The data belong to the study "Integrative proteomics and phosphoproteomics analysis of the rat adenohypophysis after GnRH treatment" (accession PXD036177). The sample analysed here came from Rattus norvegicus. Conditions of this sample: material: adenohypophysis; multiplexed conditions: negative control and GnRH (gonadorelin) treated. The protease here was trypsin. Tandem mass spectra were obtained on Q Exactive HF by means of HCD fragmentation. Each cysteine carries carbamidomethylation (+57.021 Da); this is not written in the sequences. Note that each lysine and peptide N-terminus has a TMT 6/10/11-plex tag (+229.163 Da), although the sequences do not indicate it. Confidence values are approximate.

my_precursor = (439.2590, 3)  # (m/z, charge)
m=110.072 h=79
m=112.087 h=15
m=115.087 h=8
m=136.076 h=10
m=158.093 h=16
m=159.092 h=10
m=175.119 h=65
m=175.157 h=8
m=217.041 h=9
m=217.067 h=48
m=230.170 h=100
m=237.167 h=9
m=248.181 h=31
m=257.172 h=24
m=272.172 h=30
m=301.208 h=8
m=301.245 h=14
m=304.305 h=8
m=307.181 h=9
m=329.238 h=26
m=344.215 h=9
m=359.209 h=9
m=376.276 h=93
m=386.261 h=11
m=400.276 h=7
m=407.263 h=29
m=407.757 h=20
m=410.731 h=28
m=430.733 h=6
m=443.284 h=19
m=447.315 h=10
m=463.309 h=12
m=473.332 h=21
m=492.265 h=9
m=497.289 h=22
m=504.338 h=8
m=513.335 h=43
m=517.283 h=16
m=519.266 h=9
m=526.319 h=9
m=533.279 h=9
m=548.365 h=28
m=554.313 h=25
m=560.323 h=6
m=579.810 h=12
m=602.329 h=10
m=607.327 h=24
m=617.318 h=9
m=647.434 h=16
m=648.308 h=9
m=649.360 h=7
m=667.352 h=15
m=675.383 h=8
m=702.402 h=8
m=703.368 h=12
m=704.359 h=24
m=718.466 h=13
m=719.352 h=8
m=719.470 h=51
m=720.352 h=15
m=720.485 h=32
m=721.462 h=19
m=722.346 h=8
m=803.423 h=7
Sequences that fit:
* VAGCSVHK (99%)
Molecular formula: C51[13C]8H100N14[15N]2O15S
Precursor error: +5.1 ppm
Backbone bonds with an ion: 5 of 7
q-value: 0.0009
Measured neutral mass: 1314.755 Da
Order not fixed by the main ion series: G3-S5
Peak labels: 110.072 [imm H] | 230.170 [cleaved tag] | 257.172 [y2^2+] | 301.245 [a1] | 329.238 [b1] | 376.276 [y1] | 400.276 [b2] | 513.335 [y2] | 704.359 [b5] | 803.423 [b6]